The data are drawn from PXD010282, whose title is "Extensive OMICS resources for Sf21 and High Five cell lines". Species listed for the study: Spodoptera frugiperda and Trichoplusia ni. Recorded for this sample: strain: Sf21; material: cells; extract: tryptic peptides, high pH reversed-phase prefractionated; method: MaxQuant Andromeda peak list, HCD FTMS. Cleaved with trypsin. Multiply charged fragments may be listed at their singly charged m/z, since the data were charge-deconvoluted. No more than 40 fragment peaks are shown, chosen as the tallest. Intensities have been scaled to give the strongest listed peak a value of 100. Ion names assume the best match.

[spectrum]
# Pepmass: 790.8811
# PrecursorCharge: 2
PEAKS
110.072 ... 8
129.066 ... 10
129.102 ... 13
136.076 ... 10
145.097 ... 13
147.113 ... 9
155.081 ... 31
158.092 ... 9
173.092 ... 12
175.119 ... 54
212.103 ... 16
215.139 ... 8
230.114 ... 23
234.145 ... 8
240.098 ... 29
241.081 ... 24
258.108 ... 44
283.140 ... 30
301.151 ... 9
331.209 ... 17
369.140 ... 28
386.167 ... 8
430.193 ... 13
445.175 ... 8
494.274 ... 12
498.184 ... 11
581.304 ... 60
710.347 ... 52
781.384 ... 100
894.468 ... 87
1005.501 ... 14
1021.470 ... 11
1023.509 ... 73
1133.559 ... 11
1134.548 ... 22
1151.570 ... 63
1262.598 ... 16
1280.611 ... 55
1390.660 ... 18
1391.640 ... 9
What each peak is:
m/z 781.38: y7
m/z 894.47: y8
m/z 1023.51: y9
m/z 1151.57: y10
m/z 581.30: y5
m/z 1280.61: y11
m/z 175.12: y1
m/z 710.35: y6
m/z 258.11: internal QE
m/z 155.08: b2-H2O
m/z 283.14: b3-H2O
m/z 240.10: internal QE-H2O
m/z 230.11: internal TQ
m/z 1134.55: y10-NH3
m/z 1390.66: y12-H2O
m/z 331.21: y3
m/z 212.10: internal TQ-H2O
m/z 1262.60: y11-H2O
m/z 1005.50: y9-H2O
m/z 145.10: a2
m/z 430.19: b4
m/z 494.27: y4
m/z 173.09: b2
m/z 1133.56: y10-H2O
m/z 136.08: imm. Y
m/z 301.15: b3
m/z 158.09: y1-NH3
m/z 1391.64: y12-NH3
m/z 386.17: internal QEQ
Putative peptide: ATQEQELAESYGVR
Confidence in the match: firm, 99%
Modifications: none
Elemental formula: C66H105N19O26
Calculated monoisotopic mass: 1579.7478 Da
Precursor mass error: -0.1 ppm
Bond coverage: 11 of 13
Neutral mass: 1579.748 Da